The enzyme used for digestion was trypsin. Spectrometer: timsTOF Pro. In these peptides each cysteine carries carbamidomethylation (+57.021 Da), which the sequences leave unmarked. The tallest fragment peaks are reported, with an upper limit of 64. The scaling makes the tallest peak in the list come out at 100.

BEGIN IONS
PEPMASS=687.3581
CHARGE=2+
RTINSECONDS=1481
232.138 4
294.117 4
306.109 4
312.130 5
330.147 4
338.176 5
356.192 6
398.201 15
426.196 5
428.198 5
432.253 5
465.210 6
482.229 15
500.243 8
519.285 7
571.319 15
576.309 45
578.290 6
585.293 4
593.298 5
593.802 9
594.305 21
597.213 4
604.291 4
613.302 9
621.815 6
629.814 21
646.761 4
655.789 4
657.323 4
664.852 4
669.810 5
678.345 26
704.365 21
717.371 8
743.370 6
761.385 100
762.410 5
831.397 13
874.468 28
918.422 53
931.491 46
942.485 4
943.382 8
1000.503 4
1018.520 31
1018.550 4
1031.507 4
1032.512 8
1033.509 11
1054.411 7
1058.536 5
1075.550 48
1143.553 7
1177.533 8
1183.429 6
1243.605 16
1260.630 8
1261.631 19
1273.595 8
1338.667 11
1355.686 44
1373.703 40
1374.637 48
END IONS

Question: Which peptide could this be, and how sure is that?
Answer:
* IGQGSGIGQGSSIGR (confidence 0.99)

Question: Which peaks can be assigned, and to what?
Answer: 232.138 -> y2; 432.253 -> y4; 519.285 -> y5; 576.309 -> y6; 704.365 -> y7; 761.385 -> y8; 874.468 -> y9; 931.491 -> y10; 1018.520 -> y11; 1075.550 -> y12; 1260.630 -> y14; 356.192 -> b4; 500.243 -> b6; 743.370 -> y8-H2O; 1000.503 -> y11-H2O; 593.298 -> y13-H2O++; 1243.605 -> y14-NH3; 621.815 -> y14-H2O++; 338.176 -> b4-H2O; 426.196 -> b5-NH3; 482.229 -> b6-H2O; 678.345 -> prec-H2O++; 1373.703 -> prec

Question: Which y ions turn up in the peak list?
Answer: y2, y4, y5, y6, y7, y8, y9, y10, y11, y12 and y14.